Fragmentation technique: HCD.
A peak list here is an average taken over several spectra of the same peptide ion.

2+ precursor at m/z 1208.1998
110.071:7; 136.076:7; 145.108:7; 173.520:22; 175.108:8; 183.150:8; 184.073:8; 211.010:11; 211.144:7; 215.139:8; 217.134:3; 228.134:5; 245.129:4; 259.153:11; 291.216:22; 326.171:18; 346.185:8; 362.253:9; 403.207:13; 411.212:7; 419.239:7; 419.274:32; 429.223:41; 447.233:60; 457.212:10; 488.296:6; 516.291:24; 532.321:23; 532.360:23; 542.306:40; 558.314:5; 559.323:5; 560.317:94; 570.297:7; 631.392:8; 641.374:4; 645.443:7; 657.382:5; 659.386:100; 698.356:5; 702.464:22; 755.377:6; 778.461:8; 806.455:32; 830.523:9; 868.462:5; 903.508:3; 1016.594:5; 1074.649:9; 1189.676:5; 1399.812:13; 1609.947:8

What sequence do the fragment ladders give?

Charge 2+ and m/z 1208.1998 put the neutral mass of the precursor at 2414.385 Da.

With water plus a proton (19.018) as the starting point, the y ladder from the C-terminus reads:
y1 291.216: +272.198 = K(+144.10)
y2 362.253: +71.037 = A
y3 419.274: +57.021 = G
y4 532.360: +113.086 = L/I
y5 645.443: +113.083 = L/I
y6 702.464: +57.021 = G
y7 830.523: +128.059 = Q
y9 1074.649: +244.126 = perhaps F + P, or L/I + M (order unknown)
y10 1189.676: +115.027 = D
y12 1399.812: +210.136 = perhaps L/I + P (order unknown)
y14 1609.947: +210.135 = perhaps L/I + P (order unknown)
Last y -> MH+ (whole peptide): 805.45 = a gap, not read here

b-ion series, N-terminus onward, starting at 1.007 (a proton):
b1 259.153: +258.146 = N with the terminal +144.10
b2 346.185: +87.032 = S
b3 447.233: +101.048 = T
b4 560.317: +113.084 = L/I
b5 659.386: +99.069 = V
b6 806.455: +147.069 = F
b7 903.508: +97.053 = P
b8 1016.594: +113.086 = L/I

The steps fix (itraq4)-NSTLVFPL(210.136 Da)D(244.126 Da)QGLLGAK(itraq4), where a mass stands for residues that they leave open. Any L could be I.

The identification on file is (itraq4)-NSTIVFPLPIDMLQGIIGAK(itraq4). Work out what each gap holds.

210.136 = PI (calculated 210.137)
244.126 = ML (calculated 244.125)
The whole peptide comes to 2414.385 Da, against 2414.385 measured.

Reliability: firm
Fragment assignments: [(145.108, "cleaved tag"), (183.150, "internal PL-CO"), (211.144, "internal PL"), (215.139, "internal TI"), (217.134, "internal FP-CO"), (245.129, "internal FP"), (259.153, "b1"), (291.216, "y1"), (326.171, "internal PID"), (346.185, "b2"), (362.253, "y2"), (419.239, "a3"), (419.274, "y3"), (429.223, "b3-H2O"), (447.233, "b3"), (457.212, "internal PIDM"), (532.321, "a4"), (532.360, "y4"), (542.306, "b4-H2O"), (560.317, "b4"), (570.297, "internal PIDML"), (631.392, "a5"), (641.374, "b5-H2O"), (645.443, "y5"), (659.386, "b5"), (698.356, "internal PIDMLQ"), (702.464, "y6"), (778.461, "a6"), (806.455, "b6"), (830.523, "y7"), (903.508, "b7"), (1016.594, "b8"), (1074.649, "y9"), (1189.676, "y10"), (1399.812, "y12"), (1609.947, "y14")]